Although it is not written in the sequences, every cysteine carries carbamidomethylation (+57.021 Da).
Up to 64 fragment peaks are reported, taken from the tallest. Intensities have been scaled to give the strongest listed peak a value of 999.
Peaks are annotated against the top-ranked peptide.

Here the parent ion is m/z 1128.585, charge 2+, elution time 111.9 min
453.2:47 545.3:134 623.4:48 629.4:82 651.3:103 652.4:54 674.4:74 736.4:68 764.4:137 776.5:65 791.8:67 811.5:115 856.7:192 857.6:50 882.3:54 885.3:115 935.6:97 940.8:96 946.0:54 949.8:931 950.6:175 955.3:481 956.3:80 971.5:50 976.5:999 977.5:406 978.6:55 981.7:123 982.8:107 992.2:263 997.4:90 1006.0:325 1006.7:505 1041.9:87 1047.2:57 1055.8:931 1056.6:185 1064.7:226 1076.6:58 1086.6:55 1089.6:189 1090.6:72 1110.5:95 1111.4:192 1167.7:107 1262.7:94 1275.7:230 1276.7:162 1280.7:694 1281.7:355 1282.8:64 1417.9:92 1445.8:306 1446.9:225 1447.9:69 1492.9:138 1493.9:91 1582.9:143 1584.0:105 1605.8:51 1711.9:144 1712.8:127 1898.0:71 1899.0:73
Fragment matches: 545.3 y5, 674.4 y6, 811.5 y7, 981.7 y9, 1110.5 y10, 1167.7 y11, 1280.7 y12, 1492.9 y14, 1605.8 y15, 955.3 y17^2+, 651.3 b5, 764.4 b6, 976.5 b8, 1089.6 b9, 1275.7 b11, 1445.8 b13, 1582.9 b14, 1711.9 b15, 856.7 b15^2+, 1898.0 b17, 949.8 b17^2+, 1006.0 b18^2+, 1055.8 b19^2+, 1262.7 y12-H2O, 946.0 y17-H2O^2+, 623.4 a5, 736.4 a6, 652.4 b5 isotope, 977.5 b8 isotope, 1090.6 b9 isotope, 1276.7 b11 isotope, 1281.7 y12 isotope, 1446.9 b13 isotope, 1493.9 y14 isotope, 1584.0 b14 isotope, 1712.8 b15 isotope, 1899.0 b17 isotope
Rank 1: AFEFRLPDIGEGIHEGEIVK
Match confidence: almost certain
Modifications: none
Calculated mass: 2255.1586 Da
Cleavages seen: 13 of 19
Neutral mass: 2255.155 Da

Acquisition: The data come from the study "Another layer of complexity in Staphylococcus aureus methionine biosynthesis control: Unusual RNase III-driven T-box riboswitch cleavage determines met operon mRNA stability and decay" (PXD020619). Taxon: Staphylococcus aureus subsp. aureus str. Newman. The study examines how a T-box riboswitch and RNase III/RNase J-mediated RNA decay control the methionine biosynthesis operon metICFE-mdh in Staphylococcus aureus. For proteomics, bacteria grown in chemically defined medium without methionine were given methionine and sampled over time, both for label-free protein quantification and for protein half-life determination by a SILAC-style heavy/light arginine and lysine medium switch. Conditions of this sample: strain: Newman; material: cells; medium: chemically defined medium without methionine; treatment: methionine addition after methionine deprivation; dose: 10 mM methionine; time: 60 min after methionine addition; method: Orbitrap Elite, label-free. The peptides come from proteins digested with trypsin. Ions fragmented via CID. Fragment masses are of low resolution, good to about 0.5 m/z.